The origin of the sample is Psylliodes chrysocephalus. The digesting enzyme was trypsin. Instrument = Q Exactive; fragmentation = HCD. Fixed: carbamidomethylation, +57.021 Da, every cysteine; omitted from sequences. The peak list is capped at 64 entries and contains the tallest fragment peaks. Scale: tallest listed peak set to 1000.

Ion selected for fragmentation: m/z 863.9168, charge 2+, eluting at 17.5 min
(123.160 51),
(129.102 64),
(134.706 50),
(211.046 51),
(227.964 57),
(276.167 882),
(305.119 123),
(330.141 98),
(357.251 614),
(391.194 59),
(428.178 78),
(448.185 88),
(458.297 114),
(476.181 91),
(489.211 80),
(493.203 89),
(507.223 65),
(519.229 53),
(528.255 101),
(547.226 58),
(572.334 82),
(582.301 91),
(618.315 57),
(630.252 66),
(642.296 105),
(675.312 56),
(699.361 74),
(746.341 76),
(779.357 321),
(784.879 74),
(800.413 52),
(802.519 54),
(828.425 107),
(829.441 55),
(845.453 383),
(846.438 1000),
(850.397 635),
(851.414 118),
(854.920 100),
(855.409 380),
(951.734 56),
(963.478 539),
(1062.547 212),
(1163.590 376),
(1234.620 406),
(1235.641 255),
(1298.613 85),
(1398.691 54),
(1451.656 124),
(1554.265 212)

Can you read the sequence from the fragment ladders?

Converting the precursor at m/z 863.9168 (2+) to neutral mass gives 1725.819 Da.

Beginning at water plus a proton (19.018), read the y ions from the C-terminus:
y2 276.167: +257.149 = maybe E + K, or R + T; order not shown
y3 391.194: +115.027 = D
y4 528.255: +137.061 = H
y5 642.296: +114.041 = N
y6 779.357: +137.061 = H
y7 850.397: +71.040 = A
y8 963.478: +113.081 = L/I
y9 1062.547: +99.069 = V
y10 1163.590: +101.043 = T
y11 1234.620: +71.030 = A
What remains between the final y ion and the whole peptide (MH+)? 492.21 = a stretch that the mass alone does not identify

Reading the b ions from the N-terminus, with a proton (1.007) as the start:
b(n) 330.141: +329.134 = a stretch that the mass alone does not identify
b(n) 493.203: +163.062 = Y
b(n) 1451.656: +958.453 = a stretch that the mass alone does not identify
Taking water and the last b ion from MH+ leaves 257.16 = maybe R + T; order not shown

So far the sequence reads <gap 329.134>YATVLAHNHD<gap 257.149>, with masses in place of the unread parts. L = Leu or Ile.

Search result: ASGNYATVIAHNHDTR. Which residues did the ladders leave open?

ASGN accounts for the 329.134 gap (calc. 329.134).
TR accounts for the 257.149 gap (calc. 257.149).
Its calculated mass is 1725.818 Da, and the precursor gives 1725.819.

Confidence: near certain, 99%
Ions assigned:
* 276.17 = y(2)
* 391.19 = y(3)
* 528.26 = y(4)
* 642.30 = y(5)
* 779.36 = y(6)
* 850.40 = y(7)
* 963.48 = y(8)
* 1062.55 = y(9)
* 1163.59 = y(10)
* 582.30 = y(10)++
* 1234.62 = y(11)
* 699.36 = y(12)++
* 784.88 = y(14)++
* 330.14 = b(4)
* 493.20 = b(5)
* 1451.66 = b(14)
* 476.18 = b(5)-NH3
* 746.34 = b(8)-H2O
* 854.92 = precursor-H2O++
* 855.41 = precursor-NH3++